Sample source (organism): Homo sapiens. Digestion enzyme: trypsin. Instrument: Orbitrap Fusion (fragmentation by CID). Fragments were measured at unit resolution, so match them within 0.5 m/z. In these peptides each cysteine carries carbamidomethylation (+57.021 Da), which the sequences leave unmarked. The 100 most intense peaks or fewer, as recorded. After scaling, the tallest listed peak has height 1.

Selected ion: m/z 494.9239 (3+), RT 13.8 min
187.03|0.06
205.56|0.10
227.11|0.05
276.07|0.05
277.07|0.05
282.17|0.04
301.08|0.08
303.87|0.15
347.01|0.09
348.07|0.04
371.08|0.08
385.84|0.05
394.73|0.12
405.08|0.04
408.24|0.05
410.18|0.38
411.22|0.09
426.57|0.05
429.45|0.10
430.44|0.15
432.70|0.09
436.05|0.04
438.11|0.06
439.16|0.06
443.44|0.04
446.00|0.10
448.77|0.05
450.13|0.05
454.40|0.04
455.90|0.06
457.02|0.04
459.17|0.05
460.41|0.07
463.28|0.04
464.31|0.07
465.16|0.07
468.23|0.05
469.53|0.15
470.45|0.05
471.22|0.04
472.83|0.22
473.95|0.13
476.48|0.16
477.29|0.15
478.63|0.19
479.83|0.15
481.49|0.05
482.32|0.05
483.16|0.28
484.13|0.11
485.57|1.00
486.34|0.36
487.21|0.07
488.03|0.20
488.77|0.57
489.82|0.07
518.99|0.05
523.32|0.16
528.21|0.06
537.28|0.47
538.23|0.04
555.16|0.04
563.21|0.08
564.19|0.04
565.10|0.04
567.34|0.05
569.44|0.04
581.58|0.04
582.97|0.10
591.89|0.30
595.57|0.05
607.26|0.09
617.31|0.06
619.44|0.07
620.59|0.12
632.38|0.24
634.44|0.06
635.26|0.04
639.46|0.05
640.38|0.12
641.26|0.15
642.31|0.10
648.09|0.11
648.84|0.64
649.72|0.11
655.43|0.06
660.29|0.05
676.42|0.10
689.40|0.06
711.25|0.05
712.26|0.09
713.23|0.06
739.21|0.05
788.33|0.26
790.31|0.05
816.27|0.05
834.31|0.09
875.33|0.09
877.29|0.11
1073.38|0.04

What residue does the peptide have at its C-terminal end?
Arginine (R)

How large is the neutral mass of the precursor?
By the relation M = (m/z − 1.00728) × 3, M is 1481.750 Da.

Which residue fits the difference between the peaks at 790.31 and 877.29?
Taking the difference yields 86.98, in agreement with serine (S), residue mass 87.03.

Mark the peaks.
410.18 = y4, 303.87 = y6^2 +PV, 460.41 = y9^2 +PES, 591.89 = y11^2 +PR(+10.01), 620.59 = y12^2 +G, 648.84 = y13^2 +G, 187.03 = b2 +DA, 301.08 = b4 +GG, 790.31 = b8, 877.29 = b9 +S, 488.03 = b10^2 +P, 1073.38 = b11 +V, 537.28 = b11^2, 582.97 = y11-18^2, 430.44 = b9-18^2, 488.77 = parent-18^3, 411.22 = y4 iso1

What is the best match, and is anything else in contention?
DAGGPR(+10.01)PESPVPAGR(+10.01), probability 99%